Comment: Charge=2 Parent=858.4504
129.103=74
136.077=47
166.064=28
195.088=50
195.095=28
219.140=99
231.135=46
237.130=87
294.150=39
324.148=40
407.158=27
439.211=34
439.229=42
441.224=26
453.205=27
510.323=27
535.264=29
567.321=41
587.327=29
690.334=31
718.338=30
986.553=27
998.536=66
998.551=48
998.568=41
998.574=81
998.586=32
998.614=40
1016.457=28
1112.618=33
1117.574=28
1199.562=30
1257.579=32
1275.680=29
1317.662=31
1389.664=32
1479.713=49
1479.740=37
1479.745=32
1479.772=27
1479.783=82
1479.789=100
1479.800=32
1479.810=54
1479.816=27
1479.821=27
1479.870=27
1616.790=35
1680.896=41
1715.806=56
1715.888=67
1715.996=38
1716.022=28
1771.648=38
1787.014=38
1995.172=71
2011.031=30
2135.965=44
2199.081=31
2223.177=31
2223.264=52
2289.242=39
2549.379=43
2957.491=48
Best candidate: VHGFYNPAVSRIVEAG
Confidence: 0.90
Mods: none
Monoisotopic mass: 1714.8791 Da
Cleavages seen: 6 of 15
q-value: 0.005
Source protein: Calcium-transporting ATPase type 2C member 1 (ATP2C1, P98194)
Neutral mass: 1714.886 Da
Fragment assignments:
136.077,imm Y
237.130,b2
294.150,b3
441.224,b4
690.334,a6
718.338,b6
998.568,y10
1112.618,y11
1275.680,y12
1479.772,y14
1616.790,y15
1715.888,p

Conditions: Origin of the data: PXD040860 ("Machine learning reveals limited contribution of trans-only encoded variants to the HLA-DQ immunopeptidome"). The sample was sourced from Homo sapiens. The peptides under study were measured in the absence of a protease digestion step. The instrument used was TripleTOF 5600.